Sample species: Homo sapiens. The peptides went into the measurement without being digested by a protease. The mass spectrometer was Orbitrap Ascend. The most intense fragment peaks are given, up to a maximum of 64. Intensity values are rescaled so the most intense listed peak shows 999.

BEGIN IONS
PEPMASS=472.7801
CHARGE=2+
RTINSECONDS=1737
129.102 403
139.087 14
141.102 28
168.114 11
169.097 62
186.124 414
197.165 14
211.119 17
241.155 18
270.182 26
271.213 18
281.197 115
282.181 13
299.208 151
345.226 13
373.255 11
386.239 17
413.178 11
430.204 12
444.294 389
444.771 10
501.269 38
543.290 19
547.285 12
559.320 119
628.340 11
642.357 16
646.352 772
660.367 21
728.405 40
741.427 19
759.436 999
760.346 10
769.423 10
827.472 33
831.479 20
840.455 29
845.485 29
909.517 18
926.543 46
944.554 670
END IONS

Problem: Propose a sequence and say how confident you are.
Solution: GKISDARVV - 99%

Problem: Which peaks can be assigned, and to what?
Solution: y3 = 373.255; y4 = 444.294; y5 = 559.320; y6 = 646.352; y7 = 759.436; b2 = 186.124; b3 = 299.208; b4 = 386.239; b5 = 501.269; b7 = 728.405; b8 = 827.472; y6-H2O = 628.340; y7-H2O = 741.427; b2-H2O = 168.114; b2-NH3 = 169.097; b3-H2O = 281.197; b3-NH3 = 282.181; a3 = 271.213; p = 944.554; internal-SDAR = 430.204

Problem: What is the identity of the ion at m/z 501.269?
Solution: You are looking at b5 at m/z 501.269, which corresponds to the first 5 residues (GKISD), charge 1+.

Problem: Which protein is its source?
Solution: Nucleolysin TIAR (TIAL1, Q01085), residues 121 to 129.